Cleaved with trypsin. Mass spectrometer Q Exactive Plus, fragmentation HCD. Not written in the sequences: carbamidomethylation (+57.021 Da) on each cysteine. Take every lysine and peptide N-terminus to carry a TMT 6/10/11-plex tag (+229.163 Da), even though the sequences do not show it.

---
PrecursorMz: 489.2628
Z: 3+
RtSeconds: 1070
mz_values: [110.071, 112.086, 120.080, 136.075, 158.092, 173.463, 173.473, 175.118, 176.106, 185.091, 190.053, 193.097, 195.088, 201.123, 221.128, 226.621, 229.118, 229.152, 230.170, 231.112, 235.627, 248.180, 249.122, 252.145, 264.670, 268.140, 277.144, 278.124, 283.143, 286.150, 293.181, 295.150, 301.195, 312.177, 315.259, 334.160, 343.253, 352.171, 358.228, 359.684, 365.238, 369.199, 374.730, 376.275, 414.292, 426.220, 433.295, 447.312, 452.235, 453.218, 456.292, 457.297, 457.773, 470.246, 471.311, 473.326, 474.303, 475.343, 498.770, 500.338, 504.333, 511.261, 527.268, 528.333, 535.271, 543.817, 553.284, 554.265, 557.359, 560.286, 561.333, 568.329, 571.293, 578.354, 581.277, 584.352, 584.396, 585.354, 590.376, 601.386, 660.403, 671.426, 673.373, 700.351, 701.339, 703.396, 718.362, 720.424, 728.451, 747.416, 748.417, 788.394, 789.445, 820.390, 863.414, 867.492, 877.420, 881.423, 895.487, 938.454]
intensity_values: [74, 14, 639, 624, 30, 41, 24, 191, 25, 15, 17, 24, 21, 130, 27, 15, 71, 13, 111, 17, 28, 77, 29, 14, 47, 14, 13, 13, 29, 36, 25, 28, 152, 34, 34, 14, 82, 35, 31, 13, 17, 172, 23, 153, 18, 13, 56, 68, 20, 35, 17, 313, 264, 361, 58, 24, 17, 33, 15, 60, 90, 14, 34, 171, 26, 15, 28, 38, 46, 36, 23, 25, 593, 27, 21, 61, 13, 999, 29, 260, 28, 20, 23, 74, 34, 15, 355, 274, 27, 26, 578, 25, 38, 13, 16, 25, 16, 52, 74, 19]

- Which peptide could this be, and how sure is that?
  INAGYFTTGHR (99%)

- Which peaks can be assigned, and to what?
  585.354 → b4
120.080 → immonium F
136.075 → immonium Y
571.293 → y5
748.417 → b5
470.246 → y4
718.362 → y6
457.297 → b2
720.424 → a5
175.118 → y1
369.199 → y3
528.333 → b3
230.170 → tag ion
343.253 → b1
700.351 → y6-H2O
895.487 → b6
110.071 → immonium H
500.338 → a3
881.423 → y7
557.359 → a4
554.265 → y5-NH3
286.150 → y5++
453.218 → y4-NH3
352.171 → y3-NH3
312.177 → y2
701.339 → y6-NH3
315.259 → a1
158.092 → y1-NH3
249.122 → internal FT
553.284 → y5-H2O
295.150 → y2-NH3
235.627 → y4++
221.128 → internal FT-CO
568.329 → b4-NH3
867.492 → a6
195.088 → internal GH
452.235 → y4-H2O
938.454 → y8
231.112 → internal FT-H2O
863.414 → y7-H2O
226.621 → y4-H2O++
112.086 → immonium R-NH3
277.144 → y5-H2O++
359.684 → y6++

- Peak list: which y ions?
  y1, y2, y3, y4, y5, y6, y7 and y8.

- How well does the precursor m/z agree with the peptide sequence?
  The computed m/z is 489.2632; the error is therefore -0.7 ppm.

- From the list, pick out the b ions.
  b1, b2, b3, b4, b5 and b6.

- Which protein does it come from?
  Uncharacterized protein (CTHT_0028760, G0S7T6, Chaetomium thermophilum), residues 474 to 484.